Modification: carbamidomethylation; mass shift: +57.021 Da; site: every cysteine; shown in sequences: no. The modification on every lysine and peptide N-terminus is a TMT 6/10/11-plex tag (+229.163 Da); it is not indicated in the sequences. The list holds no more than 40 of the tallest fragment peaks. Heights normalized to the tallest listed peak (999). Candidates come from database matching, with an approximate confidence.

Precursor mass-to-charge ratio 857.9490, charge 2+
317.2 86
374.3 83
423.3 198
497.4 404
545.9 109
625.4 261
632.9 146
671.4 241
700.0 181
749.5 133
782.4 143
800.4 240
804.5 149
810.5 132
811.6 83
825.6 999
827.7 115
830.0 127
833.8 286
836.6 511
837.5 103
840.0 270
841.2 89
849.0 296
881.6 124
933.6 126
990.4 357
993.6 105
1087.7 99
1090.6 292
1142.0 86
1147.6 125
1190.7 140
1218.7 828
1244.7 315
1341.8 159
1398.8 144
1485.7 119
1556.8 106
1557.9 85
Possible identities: {"SGPPGPPGGPGMPPGGR(me)": "85%"}
Molecular formula: C72[13C]4H120N21[15N]O21S | Precursor mass error: +0.6 ppm | Explained intensity: 48% | Protein match: Far upstream element-binding protein 2 (KHSRP, Q92945) | Order taken from the database: P7-G9, P10-G11, P13-R17
Labelled peaks: [(1218.7, "b12"), (497.4, "y5"), (1244.7, "y14"), (849.0, "parent-H2O++"), (1090.6, "y12"), (625.4, "b5"), (671.4, "y15++"), (700.0, "y16++"), (1341.8, "y15"), (1398.8, "y16"), (782.4, "y8"), (1190.7, "a12"), (933.6, "b9"), (1147.6, "y13"), (545.9, "y12++"), (993.6, "y11"), (1087.7, "b11"), (317.2, "b1"), (374.3, "b2")]

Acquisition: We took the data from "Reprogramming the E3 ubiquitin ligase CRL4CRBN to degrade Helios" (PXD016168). The material is from Homo sapiens. Conditions of this sample: run type: fraction series; strain: Jurkat; material: cells; health: T-cell acute lymphoblastic leukemia cell line; time: 4 hours; tmt channels: vehicle (DMSO) x3, ALV1 1 µM, ALV2 1 µM; fraction: 13. Proteins were subjected to digestion with trypsin. Instrument = Orbitrap Fusion Lumos; fragmentation = CID. Fragment tolerance: 0.5 m/z.